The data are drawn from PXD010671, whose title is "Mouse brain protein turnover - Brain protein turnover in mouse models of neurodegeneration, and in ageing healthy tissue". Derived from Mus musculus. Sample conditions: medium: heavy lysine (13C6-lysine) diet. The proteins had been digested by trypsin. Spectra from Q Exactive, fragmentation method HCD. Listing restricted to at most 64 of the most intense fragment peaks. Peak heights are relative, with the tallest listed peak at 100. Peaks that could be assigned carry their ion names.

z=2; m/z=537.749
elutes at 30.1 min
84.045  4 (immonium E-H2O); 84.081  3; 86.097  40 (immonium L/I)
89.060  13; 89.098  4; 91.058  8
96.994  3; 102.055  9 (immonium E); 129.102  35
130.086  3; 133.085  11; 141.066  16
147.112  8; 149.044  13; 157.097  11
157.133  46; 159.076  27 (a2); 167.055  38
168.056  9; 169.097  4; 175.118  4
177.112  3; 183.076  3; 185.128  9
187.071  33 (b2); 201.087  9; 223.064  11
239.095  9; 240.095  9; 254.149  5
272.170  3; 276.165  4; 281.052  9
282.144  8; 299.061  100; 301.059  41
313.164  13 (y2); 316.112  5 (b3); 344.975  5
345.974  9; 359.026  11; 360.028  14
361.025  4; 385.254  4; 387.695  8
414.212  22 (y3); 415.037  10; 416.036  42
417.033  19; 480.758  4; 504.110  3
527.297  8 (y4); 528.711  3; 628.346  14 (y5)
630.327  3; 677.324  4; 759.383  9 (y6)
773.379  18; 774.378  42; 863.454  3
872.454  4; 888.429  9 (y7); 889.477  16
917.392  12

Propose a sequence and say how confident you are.
GEEMTLTC(cam)K(+6)
How sure: secure, 99%

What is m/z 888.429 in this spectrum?
The signal at m/z 888.429 is annotated y7: the last 7 residues (EMTLTCK), charge 1+.

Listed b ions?
b2 and b3.

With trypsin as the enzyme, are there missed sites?
None.